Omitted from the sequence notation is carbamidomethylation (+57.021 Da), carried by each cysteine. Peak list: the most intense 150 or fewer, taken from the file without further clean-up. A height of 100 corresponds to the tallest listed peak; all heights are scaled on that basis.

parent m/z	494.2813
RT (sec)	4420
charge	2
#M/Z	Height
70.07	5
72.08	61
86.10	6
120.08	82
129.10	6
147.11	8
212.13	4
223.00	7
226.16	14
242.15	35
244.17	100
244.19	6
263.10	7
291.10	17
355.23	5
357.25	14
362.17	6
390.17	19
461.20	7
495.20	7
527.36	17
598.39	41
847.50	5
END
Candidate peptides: {"[Formyl]-DFVAAVLPK": "90%"}
PTMs: formylation on the N-terminus
Chemical formula: C47H74N10O13
Calculated monoisotopic mass: 986.5437 Da
Precursor error: +4.4 ppm
Explained intensity: 94%
Backbone bonds with an ion: 6 of 8
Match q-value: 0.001
Neutral mass: 986.548 Da
Stretches of unproven order: D1-F2, A5-V6
Fragment annotation: 147.11: y1, 244.17: y2, 357.25: y3, 527.36: y5, 598.39: y6, 291.10: b2, 390.17: b3, 461.20: b4, 129.10: y1-H2O, 226.16: y2-H2O, 263.10: a2, 362.17: a3, 242.15: internal VAA, 355.23: internal AAVL, 70.07: P immonium, 72.08: V immonium, 86.10: L/I immonium, 120.08: F immonium

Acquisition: The digesting enzyme was trypsin. Ions fragmented via HCD.